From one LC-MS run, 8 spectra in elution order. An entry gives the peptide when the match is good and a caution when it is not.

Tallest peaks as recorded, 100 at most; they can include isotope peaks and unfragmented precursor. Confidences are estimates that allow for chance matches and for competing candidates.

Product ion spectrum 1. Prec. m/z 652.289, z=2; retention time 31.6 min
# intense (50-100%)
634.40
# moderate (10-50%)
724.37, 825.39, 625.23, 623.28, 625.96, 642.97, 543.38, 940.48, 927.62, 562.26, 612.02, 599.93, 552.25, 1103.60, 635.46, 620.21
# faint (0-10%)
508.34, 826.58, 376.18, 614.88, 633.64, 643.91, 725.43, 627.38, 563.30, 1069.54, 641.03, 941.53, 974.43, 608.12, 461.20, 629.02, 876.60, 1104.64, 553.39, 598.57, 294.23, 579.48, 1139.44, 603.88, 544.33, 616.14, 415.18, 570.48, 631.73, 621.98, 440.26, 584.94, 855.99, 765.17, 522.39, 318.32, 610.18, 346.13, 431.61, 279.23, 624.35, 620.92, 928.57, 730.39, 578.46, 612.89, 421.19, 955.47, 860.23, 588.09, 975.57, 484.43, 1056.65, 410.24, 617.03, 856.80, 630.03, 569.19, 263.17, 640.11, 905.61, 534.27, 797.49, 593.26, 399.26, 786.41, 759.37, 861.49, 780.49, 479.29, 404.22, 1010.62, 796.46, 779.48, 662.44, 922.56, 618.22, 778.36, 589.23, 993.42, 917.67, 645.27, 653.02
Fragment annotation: 294.23 y2 +M(ox)K | 508.34 y4 +TI | 623.28 y5 +D | 724.37 y6 +T | 825.39 y7 +T | 940.48 y8 +D | 1103.60 y9 +Y | 479.29 b4 | 543.38 y9-H2O++ | 346.13 b3-H2O | 461.20 b4-H2O | 562.26 b5-H2O | 778.36 b7-H2O | 1139.44 b10-H2O | 552.25 y9++ or a5 | 563.30 b5-H2O iso1 | 624.35 y5 iso1 | 725.43 y6 iso1 | 826.58 y7 iso1 | 941.53 y8 iso1 | 1104.64 y9 iso1
Peptide matches:
1. EAYDTTDTIM(ox)K (confidence 0.99)
Theoretical neutral mass: 1302.5649 Da
Intensity explained: 31%

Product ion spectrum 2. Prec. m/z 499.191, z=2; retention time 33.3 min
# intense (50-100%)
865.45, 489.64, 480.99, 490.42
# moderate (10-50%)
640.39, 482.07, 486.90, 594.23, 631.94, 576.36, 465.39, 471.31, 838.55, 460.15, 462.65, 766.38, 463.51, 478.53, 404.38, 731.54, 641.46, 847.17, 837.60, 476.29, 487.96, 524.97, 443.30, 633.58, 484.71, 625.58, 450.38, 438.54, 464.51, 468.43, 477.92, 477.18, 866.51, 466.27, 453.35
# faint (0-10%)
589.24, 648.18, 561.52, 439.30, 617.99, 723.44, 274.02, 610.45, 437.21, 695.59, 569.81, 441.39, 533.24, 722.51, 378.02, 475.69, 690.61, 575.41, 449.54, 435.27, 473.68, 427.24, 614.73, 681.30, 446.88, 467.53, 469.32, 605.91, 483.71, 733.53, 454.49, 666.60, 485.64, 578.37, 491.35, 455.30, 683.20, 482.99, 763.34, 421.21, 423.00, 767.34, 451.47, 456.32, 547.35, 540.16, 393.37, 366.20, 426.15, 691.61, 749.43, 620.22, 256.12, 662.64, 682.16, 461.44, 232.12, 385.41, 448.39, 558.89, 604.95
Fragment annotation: 232.12 y2 +VN | 404.38 y4 +GD | 533.24 y5 +E | 648.18 y6 +D | 763.34 y7 +D | 465.39 b4 | 594.23 b5 +E | 766.38 b7 +GD | 865.45 b8 +V | 576.36 b5-H2O | 767.34 b7 iso1 | 866.51 b8 iso1
Peptide matches:
1. SFDDEGDVN (confidence 0.80)

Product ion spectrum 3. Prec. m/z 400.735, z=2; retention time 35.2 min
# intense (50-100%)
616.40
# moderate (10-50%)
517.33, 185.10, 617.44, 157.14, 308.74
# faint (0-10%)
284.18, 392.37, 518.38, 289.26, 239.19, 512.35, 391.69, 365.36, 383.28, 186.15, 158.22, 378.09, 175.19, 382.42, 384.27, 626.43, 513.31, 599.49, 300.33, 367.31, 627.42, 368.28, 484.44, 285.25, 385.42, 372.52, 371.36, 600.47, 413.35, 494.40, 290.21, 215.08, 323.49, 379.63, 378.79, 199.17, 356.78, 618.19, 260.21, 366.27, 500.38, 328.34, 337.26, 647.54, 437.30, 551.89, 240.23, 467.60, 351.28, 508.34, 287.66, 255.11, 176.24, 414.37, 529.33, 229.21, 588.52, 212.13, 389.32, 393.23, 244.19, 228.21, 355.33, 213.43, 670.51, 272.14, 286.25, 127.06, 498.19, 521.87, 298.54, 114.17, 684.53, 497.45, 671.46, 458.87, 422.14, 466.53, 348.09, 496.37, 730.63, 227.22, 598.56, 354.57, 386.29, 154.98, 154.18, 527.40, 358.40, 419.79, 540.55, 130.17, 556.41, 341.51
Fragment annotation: 289.26 y2 +NR | 517.33 y4 +DI | 616.40 y5 +V | 308.74 y5++ | 365.36 y6++ +I | 185.10 b2 +AI | 284.18 b3 +V | 512.35 b5 +DI | 157.14 y1-H2O or a2 | 391.69 parent-H2O++ | 513.31 b5 iso1 | 518.38 y4 iso1 | 617.44 y5 iso1
Peptide matches:
1. AIVDINR (confidence 0.80)

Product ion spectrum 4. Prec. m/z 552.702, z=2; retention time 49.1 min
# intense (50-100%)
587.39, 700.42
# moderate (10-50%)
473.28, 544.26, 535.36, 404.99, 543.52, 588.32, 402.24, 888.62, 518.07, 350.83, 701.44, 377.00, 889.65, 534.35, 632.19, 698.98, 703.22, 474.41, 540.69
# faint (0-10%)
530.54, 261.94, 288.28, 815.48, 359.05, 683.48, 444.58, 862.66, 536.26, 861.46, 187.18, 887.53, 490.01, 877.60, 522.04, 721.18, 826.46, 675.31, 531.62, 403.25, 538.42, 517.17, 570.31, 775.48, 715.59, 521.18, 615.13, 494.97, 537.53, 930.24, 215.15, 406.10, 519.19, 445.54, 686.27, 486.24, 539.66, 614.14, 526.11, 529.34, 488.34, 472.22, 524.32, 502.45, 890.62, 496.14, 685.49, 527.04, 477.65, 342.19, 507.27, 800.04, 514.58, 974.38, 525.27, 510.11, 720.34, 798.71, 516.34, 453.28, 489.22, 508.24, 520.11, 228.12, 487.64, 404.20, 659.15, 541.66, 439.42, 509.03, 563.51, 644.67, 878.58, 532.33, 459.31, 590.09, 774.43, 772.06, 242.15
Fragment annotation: no ion series assigned
Peptide matches: not identified

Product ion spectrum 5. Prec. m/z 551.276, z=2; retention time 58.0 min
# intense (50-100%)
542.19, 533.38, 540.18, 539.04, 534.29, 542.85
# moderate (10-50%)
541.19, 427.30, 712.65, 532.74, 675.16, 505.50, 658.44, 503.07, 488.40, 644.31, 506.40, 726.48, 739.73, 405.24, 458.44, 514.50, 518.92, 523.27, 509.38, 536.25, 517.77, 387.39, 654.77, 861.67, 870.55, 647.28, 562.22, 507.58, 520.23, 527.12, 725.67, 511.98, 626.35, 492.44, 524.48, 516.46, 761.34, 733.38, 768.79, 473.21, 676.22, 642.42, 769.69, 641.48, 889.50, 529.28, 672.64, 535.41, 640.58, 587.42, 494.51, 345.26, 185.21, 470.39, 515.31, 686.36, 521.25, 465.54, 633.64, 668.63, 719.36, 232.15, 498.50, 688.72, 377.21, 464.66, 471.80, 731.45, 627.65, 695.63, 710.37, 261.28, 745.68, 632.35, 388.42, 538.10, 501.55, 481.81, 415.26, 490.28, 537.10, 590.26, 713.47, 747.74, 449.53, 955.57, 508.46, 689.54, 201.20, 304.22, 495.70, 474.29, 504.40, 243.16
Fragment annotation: 377.21 y3 +DNE | 505.50 y5 +GA | 562.22 y6 +G | 675.16 y7 +L | 185.21 b2 +AL | 427.30 b4 +LE | 540.18 b5 +L | 542.19 parent-H2O++ | 676.22 y7 iso1
Peptide matches:
1. ALLELGGADNE (confidence 0.25)

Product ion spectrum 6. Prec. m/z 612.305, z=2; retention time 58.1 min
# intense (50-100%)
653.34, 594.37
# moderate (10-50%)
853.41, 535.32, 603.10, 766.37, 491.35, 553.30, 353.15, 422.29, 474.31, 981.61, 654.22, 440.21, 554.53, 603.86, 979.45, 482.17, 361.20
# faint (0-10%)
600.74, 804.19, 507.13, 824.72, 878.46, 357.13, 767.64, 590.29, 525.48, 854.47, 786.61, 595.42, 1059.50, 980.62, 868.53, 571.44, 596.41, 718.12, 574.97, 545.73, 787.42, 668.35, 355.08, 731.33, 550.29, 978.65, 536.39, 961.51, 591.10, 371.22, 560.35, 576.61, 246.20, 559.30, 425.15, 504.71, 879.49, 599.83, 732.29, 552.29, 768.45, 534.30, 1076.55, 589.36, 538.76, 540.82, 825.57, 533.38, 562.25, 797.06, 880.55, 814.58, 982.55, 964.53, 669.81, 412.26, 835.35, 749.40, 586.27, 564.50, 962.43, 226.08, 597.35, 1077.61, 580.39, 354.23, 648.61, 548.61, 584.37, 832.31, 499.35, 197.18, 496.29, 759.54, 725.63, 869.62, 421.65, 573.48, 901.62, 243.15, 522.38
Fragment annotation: no ion series assigned
Peptide matches: unknown

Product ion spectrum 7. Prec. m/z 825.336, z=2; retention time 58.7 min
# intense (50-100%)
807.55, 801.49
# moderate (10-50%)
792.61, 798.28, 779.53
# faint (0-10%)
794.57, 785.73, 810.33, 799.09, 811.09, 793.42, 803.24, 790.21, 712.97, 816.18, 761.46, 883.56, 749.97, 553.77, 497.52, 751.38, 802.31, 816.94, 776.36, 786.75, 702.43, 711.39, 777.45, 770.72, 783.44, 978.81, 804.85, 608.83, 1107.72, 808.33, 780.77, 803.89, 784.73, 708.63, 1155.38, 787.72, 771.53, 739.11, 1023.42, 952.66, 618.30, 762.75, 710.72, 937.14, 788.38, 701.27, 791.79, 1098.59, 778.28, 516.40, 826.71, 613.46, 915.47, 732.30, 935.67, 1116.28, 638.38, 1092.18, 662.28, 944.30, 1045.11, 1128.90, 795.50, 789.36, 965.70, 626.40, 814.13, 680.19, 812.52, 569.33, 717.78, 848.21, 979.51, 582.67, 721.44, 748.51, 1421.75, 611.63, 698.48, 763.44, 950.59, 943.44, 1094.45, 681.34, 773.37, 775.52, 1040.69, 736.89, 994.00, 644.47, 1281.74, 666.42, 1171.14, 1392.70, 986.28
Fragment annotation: no ion series assigned
Peptide matches: no confident match

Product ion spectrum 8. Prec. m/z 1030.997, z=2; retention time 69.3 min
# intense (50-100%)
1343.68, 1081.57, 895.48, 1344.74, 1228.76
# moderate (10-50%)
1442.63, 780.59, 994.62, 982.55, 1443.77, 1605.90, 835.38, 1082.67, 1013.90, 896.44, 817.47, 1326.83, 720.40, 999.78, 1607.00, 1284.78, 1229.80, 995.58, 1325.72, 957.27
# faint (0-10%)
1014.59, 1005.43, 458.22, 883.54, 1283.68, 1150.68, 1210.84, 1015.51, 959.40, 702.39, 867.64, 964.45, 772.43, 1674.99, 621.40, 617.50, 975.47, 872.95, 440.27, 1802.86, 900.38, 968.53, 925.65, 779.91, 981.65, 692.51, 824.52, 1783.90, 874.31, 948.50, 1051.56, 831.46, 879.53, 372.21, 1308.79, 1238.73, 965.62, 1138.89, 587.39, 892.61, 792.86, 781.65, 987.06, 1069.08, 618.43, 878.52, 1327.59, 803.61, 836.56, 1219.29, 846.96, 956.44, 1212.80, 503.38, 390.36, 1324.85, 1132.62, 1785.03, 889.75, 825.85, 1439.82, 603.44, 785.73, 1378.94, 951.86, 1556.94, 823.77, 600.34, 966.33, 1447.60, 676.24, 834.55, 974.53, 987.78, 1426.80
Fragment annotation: no ion series assigned
Peptide matches: no reliable match

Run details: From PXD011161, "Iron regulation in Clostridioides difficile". This sample is of Clostridioides difficile 050-P50-2011 origin. The study examines how Clostridioides difficile adapts to iron limitation and what role the ferric uptake regulator Fur plays, using transcriptomics, proteomics and metabolomics. Wild type and a fur mutant were grown in minimal medium with low (0.2 µM) or high (15 µM) iron and harvested in exponential phase. Cells lysed by sonication in urea/thiourea/CHAPS buffer, acetone precipitation, SDS-PAGE with lanes cut into 10 slices, in-gel trypsin digestion; nanoLC (self-packed C18, 80 min acetic acid/acetonitrile gradient) on an Orbitrap Elite. Conditions of this sample: material: cells (cytoplasmic proteome); genotype: wild type; treatment: high iron; dose: 15 µM iron; time: exponential growth phase; medium: Clostridium difficile minimal medium (CDMM). Peptides were produced with trypsin as the protease. MS instrument: LTQ Orbitrap Elite | fragmentation: CID. The fragment scans are low resolution (about ±0.5 m/z).